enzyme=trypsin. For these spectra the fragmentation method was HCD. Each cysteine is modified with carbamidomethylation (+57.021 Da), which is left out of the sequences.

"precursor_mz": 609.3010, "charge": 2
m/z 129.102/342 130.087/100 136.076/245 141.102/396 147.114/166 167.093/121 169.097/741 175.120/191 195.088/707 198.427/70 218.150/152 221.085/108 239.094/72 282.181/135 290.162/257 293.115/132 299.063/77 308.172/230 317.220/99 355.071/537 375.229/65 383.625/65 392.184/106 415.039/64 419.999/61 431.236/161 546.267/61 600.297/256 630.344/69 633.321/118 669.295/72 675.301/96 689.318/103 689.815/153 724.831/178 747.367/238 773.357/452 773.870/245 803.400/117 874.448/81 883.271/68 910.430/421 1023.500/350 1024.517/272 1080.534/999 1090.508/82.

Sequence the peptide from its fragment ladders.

With m/z 609.3010 and charge 2+, the precursor has a neutral mass of 1216.587 Da.

With water plus a proton (19.018) as the starting point, the y ladder from the C-terminus reads:
y1 175.120: +156.102 = R
y3 375.229: +200.109 = maybe L/I + S, or T + V; order not shown
y5 633.321: +258.092 = tentatively E + E
y6 747.367: +114.046 = N
y7 910.430: +163.063 = Y
y8 1023.500: +113.070 = L/I
y9 1080.534: +57.034 = G
Step from the last y ion to MH+: 137.06 = H

b series | from N-terminus | start H+ (1.007):
b2 195.088: +194.081 = maybe G + H; order not shown
b3 308.172: +113.084 = L/I

What the steps support is HGLYN<258.092><200.109>R; they leave the rest open. L = Leu or Ile.

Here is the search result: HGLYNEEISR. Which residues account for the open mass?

258.092 = EE (calculated 258.085)
200.109 = IS (calculated 200.116)
Total: 1216.584 Da calculated, 1216.587 Da from the precursor.

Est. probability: 99%
Ion assignments:
m/z 136.076: imm(Y)
m/z 167.093: a2
m/z 175.120: y1
m/z 195.088: b2
m/z 290.162: b3-H2O
m/z 308.172: b3
m/z 375.229: y3
m/z 600.297: parent-H2O 2+
m/z 633.321: y5
m/z 747.367: y6
m/z 910.430: y7
m/z 1023.500: y8
m/z 1080.534: y9